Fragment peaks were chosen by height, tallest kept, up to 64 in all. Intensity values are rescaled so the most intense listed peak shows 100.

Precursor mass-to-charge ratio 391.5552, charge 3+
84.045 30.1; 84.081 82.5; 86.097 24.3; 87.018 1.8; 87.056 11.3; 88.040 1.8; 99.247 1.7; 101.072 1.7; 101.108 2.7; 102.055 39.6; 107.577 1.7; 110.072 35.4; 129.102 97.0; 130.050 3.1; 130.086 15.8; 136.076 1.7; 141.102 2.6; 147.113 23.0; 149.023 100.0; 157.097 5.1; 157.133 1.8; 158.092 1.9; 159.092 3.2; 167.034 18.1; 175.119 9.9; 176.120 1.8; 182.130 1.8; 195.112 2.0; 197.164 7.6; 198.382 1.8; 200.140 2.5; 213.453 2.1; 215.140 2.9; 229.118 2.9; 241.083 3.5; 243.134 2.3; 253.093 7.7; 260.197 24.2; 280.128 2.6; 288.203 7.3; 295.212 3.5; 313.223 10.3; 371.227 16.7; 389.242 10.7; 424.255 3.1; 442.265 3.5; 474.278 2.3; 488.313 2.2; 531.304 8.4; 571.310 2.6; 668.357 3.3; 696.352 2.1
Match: KALEENVELK - near certain
Mods: none; Calculated monoisotopic mass: 1171.6449 Da; Matched intensity: 62%; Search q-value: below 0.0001; Residues the ladder does not order: K1-A2
Marked peaks: y1 +K = 147.113; y2 +L = 260.197; y3 +E = 389.242; y4 +V = 488.313; b2 +KA = 200.140; b3 +L = 313.223; b4 +E = 442.265; b5 +E = 571.310; y1-18 = 129.102; y1-17 = 130.086; y3-18 = 371.227; b2-18 = 182.130; b3-18 = 295.212; b4-18 = 424.255; a1 = 101.108; E-18 immonium = 84.045; K-17 immonium = 84.081; L/I immonium = 86.097; N immonium = 87.056; E immonium = 102.055

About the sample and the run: Biological source: Microbacterium sp. Sample details: strain: HG3. The enzyme used for digestion was trypsin. Note that the instrument was Q Exactive HF.